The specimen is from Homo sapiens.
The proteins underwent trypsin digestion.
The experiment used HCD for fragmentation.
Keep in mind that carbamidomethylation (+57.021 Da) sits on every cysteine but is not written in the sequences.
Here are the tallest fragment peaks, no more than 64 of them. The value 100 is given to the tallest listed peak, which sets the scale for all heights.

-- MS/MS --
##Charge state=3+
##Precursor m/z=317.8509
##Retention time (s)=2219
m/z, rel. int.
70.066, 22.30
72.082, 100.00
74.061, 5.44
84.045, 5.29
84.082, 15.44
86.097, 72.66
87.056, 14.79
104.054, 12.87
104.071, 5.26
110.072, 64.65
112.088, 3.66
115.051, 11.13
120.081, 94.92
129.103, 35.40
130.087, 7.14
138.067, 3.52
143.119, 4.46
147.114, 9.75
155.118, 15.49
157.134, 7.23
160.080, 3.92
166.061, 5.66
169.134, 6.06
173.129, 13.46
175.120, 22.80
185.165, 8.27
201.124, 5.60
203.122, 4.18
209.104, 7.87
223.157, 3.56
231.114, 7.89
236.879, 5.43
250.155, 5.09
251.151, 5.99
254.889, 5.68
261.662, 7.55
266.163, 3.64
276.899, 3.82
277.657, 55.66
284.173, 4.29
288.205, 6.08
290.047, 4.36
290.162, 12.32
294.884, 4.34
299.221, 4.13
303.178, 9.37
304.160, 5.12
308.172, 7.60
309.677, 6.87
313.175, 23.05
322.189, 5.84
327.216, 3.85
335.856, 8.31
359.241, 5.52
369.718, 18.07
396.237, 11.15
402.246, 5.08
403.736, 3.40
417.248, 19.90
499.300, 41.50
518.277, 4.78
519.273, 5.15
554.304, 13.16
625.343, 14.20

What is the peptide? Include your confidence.
GGVLAHLER (high)

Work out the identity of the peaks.
72.08 -> Imm-V | 86.10 -> Imm-L/I | 110.07 -> Imm-H | 277.66 -> y4^2 | 313.18 -> y5^2 | 175.12 -> y1 | 417.25 -> y3 | 369.72 -> y6^2 | 87.06 -> a2 | 625.34 -> y5 | 554.30 -> y4 | 115.05 -> b2 | 209.10 -> int AH | 251.15 -> int HL | 322.19 -> int LAH | 84.05 -> Imm-E-18 | 304.16 -> y2 | 112.09 -> Imm-R-17 | 223.16 -> int HL-28

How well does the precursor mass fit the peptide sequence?
By calculation the m/z is 317.8505, which means an error of +1.2 ppm.

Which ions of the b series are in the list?
b2.